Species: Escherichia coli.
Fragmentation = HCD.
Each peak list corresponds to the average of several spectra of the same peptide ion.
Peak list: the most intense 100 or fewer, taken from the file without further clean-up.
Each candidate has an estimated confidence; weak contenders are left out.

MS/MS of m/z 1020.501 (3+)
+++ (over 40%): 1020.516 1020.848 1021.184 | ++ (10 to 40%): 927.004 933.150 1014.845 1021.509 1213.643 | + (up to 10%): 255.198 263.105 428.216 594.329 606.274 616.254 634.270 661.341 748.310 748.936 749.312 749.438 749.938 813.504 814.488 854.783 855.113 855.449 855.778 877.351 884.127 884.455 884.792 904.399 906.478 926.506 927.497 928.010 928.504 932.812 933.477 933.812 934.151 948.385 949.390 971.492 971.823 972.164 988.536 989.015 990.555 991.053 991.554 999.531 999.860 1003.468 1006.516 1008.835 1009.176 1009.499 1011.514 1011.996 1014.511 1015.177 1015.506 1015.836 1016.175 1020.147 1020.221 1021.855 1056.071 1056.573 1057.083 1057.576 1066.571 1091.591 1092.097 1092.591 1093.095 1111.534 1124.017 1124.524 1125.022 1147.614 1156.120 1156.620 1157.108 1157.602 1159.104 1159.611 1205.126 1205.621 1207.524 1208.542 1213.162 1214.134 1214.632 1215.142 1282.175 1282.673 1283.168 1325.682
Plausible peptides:
* FDFSHNEAMKPEEIRAVEDLVN(deam)AQIR	secure, 98%
Mods: deamidation on N22
Monoisotopic mass: 3058.4818 Da
Intensity explained: 85%
Backbone bonds with an ion: 12 of 25
Order not shown by the fragments: P11-E13, I14-D19, L20-R26
Marked peaks:
- 263.105: b2
- 428.216: int(N(deam)AQI)
- 606.274: a5
- 616.254: b5-18
- 634.270: b5
- 748.310: b6
- 749.312: b6 iso1
- 749.438: y13^2+
- 749.938: y13^2+ iso1
- 814.488: y7
- 877.351: b7
- 884.127: y23^3+
- 884.455: y23^3+ iso1
- 884.792: y23^3+ iso2
- 927.004: y16^2+
- 927.497: y16^2+ iso1
- 928.010: y16^2+ iso2
- 928.504: y16^2+ iso3
- 933.150: y24^3+
- 933.477: y24^3+ iso1
- 933.812: y24^3+ iso2
- 934.151: y24^3+ iso3
- 948.385: b8
- 949.390: b8 iso1
- 971.492: y25^3+
- 971.823: y25^3+ iso1
- 972.164: y25^3+ iso2
- 991.053: y17^2+
- 991.554: y17^2+ iso1
- 1014.511: parent-18^3+
- 1014.845: parent-17^3+
- 1015.177: parent-17^3+ iso1
- 1015.506: parent-17^3+ iso2
- 1015.836: parent-17^3+ iso3
- 1020.516: parent^3+
- 1020.848: parent^3+ iso1
- 1021.184: parent^3+ iso2
- 1021.509: parent^3+ iso3
- 1056.573: y18^2+
- 1057.083: y18^2+ iso1
- 1057.576: y18^2+ iso2
- 1092.097: y19^2+
- 1092.591: y19^2+ iso1
- 1093.095: y19^2+ iso2
- 1147.614: y20-18^2+
- 1156.620: y20^2+
- 1157.108: y20^2+ iso1
- 1157.602: y20^2+ iso2
- 1205.126: y21-17^2+
- 1205.621: y21-17^2+ iso1
- 1207.524: b10
- 1208.542: b10 iso1
- 1213.643: y21^2+
- 1214.134: y21^2+ iso1
- 1214.632: y21^2+ iso2
- 1215.142: y21^2+ iso3
- 1282.175: y22^2+
- 1282.673: y22^2+ iso1
- 1283.168: y22^2+ iso2
- 1325.682: y23^2+